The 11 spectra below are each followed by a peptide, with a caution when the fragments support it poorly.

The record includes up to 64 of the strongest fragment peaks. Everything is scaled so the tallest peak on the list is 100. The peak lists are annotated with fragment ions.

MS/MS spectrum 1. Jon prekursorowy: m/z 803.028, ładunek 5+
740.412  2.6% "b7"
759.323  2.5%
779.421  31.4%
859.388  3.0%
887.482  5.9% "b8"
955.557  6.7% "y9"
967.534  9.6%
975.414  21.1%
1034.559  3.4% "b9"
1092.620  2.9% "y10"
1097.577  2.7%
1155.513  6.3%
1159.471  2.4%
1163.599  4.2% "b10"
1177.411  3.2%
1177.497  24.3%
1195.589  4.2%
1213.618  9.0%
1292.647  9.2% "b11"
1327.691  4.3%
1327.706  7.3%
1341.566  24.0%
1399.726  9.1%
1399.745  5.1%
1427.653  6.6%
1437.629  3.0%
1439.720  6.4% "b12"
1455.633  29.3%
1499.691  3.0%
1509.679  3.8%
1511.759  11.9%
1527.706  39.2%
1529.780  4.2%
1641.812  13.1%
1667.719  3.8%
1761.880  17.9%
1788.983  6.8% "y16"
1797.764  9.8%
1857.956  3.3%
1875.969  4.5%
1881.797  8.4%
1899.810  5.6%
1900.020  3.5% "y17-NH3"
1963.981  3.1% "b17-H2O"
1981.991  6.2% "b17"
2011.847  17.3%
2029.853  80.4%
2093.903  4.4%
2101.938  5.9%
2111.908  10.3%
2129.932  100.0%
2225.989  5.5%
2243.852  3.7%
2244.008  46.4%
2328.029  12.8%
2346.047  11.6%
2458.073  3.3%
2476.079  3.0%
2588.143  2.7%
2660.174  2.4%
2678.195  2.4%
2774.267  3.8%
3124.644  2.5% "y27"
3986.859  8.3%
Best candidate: RGEVINAFFEEFGEDKLIQPTFITHHPVEVSPLSK - 0.90
Formula: C185H280N46O54
Neutral mass: 4010.104 Da

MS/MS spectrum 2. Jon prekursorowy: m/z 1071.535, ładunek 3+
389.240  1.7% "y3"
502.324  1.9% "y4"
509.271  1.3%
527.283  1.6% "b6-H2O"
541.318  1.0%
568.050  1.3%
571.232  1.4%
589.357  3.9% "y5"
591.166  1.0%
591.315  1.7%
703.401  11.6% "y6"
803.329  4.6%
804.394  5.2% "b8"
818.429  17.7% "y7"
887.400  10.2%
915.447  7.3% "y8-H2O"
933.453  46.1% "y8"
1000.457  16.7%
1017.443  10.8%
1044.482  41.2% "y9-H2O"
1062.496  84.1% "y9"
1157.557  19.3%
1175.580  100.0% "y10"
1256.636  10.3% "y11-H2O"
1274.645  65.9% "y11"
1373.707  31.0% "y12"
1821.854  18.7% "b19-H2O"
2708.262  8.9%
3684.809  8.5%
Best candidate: LSSASVMQGAAEMLAYGTAVVLEDDNSILEK - 0.90
Formula: C137H226N34O50S2
Neutral mass: 3211.583 Da

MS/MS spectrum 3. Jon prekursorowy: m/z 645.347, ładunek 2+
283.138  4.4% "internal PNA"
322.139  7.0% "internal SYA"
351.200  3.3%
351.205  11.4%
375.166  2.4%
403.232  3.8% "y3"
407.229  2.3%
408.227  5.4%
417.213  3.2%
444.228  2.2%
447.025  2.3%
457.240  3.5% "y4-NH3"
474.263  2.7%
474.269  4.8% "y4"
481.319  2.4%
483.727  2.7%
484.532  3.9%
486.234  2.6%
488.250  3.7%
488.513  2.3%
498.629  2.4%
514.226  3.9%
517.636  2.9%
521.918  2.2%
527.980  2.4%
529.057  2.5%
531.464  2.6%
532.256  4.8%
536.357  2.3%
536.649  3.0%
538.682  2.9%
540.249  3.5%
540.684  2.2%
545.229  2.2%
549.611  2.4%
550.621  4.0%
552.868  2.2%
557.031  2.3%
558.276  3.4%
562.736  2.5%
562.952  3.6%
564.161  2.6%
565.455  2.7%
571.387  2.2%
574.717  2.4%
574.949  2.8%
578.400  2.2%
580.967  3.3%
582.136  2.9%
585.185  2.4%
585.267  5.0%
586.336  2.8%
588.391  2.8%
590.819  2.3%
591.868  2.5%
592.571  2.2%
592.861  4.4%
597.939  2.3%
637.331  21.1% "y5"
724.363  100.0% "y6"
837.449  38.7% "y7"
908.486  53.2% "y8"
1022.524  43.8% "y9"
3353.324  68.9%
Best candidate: GLPNALSYAIDR - 0.99
Formula: C57H92N16O18
Neutral mass: 1288.679 Da

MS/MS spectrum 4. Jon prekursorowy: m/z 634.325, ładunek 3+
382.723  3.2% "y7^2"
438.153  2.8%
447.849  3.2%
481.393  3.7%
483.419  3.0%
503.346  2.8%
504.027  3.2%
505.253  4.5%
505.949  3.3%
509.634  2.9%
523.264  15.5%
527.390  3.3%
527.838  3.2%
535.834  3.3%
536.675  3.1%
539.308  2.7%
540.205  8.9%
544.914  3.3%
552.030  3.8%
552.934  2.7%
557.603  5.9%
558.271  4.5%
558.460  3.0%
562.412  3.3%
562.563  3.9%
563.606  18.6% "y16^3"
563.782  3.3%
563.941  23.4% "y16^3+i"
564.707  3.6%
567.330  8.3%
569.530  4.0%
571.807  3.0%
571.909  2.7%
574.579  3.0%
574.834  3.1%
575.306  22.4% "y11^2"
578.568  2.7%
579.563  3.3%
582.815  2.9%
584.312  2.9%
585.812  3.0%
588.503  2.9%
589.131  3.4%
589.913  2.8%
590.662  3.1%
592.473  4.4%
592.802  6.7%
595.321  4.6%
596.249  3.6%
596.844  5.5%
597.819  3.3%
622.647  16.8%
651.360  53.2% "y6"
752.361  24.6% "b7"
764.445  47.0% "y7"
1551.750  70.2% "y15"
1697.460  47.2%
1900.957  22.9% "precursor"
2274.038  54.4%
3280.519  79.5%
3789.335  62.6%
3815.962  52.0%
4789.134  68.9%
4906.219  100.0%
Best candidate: LVHGTEDVGNDIGSGFRK - 0.60; or other - 0.40
Neutral mass: 1899.953 Da

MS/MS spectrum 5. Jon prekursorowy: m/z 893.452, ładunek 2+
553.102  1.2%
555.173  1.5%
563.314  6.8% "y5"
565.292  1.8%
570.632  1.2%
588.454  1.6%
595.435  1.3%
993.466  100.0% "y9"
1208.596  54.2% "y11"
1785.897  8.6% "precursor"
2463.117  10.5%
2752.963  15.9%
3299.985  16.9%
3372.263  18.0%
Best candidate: LYGMISKPMSDTSTVR - 0.60; or other - 0.40
Neutral mass: 1784.889 Da

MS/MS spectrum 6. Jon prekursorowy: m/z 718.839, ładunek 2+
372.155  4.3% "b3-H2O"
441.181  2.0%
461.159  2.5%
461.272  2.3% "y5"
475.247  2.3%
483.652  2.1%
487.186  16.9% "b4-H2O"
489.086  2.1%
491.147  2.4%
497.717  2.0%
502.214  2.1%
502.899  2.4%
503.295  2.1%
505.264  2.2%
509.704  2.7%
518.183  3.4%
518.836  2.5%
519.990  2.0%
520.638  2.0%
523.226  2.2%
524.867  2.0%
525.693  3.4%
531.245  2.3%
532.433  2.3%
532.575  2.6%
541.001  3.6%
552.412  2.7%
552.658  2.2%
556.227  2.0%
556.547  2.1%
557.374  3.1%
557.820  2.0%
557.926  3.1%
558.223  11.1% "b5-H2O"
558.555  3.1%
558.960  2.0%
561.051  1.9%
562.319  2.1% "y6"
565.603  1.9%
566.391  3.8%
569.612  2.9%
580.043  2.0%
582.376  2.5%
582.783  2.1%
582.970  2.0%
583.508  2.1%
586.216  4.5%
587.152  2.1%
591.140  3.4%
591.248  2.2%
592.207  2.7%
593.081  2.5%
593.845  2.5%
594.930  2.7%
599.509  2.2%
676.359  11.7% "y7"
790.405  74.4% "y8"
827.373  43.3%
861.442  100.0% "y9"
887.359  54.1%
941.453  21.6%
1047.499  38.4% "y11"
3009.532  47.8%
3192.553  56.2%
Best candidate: EIM[+15.9949]DAANNTGASVK - 0.90
Formula: C57H97N17O24S
Neutral mass: 1435.663 Da

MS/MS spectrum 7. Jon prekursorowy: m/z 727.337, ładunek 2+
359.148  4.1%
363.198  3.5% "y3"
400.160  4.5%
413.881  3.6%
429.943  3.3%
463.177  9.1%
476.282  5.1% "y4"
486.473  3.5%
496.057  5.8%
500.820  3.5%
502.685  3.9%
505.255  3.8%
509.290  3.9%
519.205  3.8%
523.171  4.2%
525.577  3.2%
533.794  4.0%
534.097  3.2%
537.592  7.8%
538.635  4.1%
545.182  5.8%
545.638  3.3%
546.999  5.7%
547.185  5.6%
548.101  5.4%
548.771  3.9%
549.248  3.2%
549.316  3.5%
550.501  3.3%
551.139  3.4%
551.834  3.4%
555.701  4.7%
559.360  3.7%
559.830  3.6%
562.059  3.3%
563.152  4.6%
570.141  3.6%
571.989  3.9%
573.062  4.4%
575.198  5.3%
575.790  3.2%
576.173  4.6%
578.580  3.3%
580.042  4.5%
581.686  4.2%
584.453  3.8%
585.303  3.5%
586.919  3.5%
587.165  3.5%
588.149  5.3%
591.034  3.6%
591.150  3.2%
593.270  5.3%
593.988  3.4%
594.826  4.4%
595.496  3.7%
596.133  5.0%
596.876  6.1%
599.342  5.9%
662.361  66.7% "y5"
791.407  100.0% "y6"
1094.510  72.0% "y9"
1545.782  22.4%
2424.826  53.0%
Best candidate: IMDTSDEWISTR - 0.90
Formula: C61H96N16O23S
Neutral mass: 1452.659 Da

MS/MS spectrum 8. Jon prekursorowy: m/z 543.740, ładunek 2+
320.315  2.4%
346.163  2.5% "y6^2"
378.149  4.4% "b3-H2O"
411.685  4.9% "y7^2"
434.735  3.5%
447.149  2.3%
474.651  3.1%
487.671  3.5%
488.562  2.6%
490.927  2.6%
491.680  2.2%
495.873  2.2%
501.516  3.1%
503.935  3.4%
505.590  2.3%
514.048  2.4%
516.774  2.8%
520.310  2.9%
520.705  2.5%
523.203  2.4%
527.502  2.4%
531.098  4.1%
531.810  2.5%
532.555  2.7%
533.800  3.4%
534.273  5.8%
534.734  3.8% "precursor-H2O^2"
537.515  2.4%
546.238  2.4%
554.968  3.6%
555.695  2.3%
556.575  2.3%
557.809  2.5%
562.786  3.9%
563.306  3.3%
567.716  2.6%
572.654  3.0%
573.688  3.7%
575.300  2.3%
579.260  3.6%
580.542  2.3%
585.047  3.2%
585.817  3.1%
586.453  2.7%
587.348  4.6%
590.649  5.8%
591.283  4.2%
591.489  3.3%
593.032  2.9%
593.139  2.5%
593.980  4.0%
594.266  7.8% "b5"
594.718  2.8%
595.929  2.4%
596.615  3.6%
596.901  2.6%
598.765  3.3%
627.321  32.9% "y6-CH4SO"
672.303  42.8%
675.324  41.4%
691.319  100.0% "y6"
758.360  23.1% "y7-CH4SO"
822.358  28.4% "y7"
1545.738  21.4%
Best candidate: YTMPTGNM[+15.9949]R - 0.90
Formula: C44H71N13O15S2
Neutral mass: 1085.465 Da

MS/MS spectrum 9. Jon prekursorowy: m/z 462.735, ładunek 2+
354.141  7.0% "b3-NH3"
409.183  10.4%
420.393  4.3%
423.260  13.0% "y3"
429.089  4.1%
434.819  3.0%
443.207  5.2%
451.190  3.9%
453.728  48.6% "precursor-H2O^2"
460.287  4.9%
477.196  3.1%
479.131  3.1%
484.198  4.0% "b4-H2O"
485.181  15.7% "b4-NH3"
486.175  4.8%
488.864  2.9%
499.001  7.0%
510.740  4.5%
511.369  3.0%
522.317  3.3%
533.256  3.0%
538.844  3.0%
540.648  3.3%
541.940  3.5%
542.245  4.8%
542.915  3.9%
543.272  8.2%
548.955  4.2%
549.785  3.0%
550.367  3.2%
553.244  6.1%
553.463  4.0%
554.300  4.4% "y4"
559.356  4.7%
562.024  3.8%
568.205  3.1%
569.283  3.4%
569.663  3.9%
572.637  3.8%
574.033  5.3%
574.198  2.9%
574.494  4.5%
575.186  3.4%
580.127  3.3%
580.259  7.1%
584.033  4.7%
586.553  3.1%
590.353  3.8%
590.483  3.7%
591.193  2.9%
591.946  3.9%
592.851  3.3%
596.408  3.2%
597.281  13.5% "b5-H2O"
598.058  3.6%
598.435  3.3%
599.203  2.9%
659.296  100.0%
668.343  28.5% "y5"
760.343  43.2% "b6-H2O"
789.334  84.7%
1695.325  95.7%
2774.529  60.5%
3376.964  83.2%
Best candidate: QQNMIYK - 0.95
Formula: C40H65N11O12S
Neutral mass: 923.455 Da

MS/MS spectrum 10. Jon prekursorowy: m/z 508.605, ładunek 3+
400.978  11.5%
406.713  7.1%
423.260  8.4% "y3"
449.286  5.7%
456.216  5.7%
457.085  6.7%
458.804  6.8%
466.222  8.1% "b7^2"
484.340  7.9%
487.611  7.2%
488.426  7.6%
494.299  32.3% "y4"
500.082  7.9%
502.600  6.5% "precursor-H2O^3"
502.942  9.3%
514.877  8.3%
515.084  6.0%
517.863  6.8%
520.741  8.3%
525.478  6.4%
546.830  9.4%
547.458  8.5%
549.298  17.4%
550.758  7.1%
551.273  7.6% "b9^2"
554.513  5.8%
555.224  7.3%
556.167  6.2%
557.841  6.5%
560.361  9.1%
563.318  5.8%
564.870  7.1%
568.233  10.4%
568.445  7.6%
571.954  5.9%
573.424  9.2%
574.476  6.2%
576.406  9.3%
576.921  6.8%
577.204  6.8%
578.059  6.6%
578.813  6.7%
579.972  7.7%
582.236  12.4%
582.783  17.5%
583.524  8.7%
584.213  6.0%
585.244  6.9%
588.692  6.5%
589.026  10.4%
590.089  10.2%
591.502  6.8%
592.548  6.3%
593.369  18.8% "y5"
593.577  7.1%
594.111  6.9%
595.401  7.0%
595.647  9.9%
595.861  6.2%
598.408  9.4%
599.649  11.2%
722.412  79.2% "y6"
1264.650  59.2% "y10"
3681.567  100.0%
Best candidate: MKHLYEEVAYLK - 0.90
Formula: C71H110N16O19S
Neutral mass: 1522.793 Da

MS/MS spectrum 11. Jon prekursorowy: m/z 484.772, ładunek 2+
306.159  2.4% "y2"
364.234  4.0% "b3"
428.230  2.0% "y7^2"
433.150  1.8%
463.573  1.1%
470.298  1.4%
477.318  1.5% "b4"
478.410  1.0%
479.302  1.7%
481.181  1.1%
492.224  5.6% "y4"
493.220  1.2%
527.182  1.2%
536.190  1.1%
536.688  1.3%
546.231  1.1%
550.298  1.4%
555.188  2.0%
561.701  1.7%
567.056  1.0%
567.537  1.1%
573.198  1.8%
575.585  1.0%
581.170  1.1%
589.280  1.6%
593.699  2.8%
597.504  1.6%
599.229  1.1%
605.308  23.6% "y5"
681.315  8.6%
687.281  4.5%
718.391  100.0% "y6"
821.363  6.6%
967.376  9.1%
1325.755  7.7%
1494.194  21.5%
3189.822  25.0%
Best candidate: IHILGEMR - 0.99
Formula: C42H73N13O11S
Neutral mass: 967.529 Da

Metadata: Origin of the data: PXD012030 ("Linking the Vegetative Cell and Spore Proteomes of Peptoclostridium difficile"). Origin (species): Clostridioides difficile 630. The study compares the proteomes of Peptoclostridium difficile vegetative cells and spores. 15N-labelled vegetative cells are mixed with unlabelled spores for relative quantification of proteins shared or specific to each cell form. Sample conditions: strain: 630; method: 15N metabolic labelling; ZIC-HILIC fractionation; nanoLC FT-ICR MS/MS. The digesting enzyme was trypsin.